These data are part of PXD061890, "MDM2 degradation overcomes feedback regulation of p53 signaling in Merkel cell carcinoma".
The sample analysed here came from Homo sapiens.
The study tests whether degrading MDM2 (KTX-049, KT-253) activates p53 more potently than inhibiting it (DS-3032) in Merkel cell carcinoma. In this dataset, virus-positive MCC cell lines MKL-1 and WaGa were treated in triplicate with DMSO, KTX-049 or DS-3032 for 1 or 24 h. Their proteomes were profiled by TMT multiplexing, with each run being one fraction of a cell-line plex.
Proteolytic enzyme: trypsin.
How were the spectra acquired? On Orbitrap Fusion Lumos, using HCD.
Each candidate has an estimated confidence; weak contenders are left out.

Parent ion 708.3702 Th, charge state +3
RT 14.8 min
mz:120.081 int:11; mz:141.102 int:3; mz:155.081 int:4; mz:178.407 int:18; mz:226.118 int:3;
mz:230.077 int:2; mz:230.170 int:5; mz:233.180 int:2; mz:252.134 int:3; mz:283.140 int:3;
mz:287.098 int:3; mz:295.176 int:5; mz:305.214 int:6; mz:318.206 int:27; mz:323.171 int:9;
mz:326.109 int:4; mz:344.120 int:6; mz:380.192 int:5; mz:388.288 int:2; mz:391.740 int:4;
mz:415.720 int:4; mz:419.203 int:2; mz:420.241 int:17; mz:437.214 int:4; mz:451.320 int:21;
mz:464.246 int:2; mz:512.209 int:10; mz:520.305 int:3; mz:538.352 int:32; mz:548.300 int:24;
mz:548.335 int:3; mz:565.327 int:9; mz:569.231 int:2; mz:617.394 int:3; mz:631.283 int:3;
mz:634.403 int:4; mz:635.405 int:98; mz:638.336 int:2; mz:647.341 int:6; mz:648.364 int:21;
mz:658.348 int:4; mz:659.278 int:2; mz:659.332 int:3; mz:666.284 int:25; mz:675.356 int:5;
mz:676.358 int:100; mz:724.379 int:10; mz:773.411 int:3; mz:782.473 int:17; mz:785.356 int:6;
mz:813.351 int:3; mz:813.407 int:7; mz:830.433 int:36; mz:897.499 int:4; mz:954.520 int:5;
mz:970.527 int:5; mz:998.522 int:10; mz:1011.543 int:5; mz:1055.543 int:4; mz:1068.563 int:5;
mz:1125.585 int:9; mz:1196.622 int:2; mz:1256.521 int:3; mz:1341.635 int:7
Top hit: [+304.2071]-DQQPGPAGGGGDFPSK[+304.2071]
Probability: 0.99
Competing matches: n/a
Chemical formula: C80[13C]14H145N21[15N]4O30
Calculated mass: 2122.0940 Da
Error: -2.5 ppm
Matched intensity: 81%
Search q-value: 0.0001
Source protein: Isoform 5 of Splicing factor 1 (SF1, Q15637-5)
Residues: 125-140
Observed mass: 2122.089 Da
Order not fixed by the main ion series: none
Peak annotations: 676.358 (b3) | 635.405 (y3) | 830.433 (b5) | 538.352 (y2) | 318.206 (y3 2+) | 548.300 (b2) | 451.320 (y1) | 648.364 (a3) | 420.241 (b1) | 782.473 (y4) | 120.081 (Imm-F) | 998.522 (b7) | 724.379 (y13 2+) | 1125.585 (y9) | 323.171 (int PGPA) | 1341.635 (b12) | 813.407 (b5-NH3) | 647.341 (y11 2+) | 305.214 (intact tag) | 970.527 (a7) | 1068.563 (y8) | 1011.543 (y7) | 380.192 (int QPGP) | 954.520 (y6) | 155.081 (int PG) | 897.499 (y5) | 391.740 (y4 2+) | 1055.543 (b8) | 658.348 (b3-H2O) | 437.214 (int PGPAGG) | 252.134 (int PGP) | 520.305 (a2) | 773.411 (b4) | 283.140 (int QPG) | 226.118 (int QP) | 617.394 (y3-H2O) | 659.332 (b3-NH3) | 287.098 (int GGGD) | 1196.622 (y10) | 230.077 (int GGD) | 638.336 (y11-H2O 2+)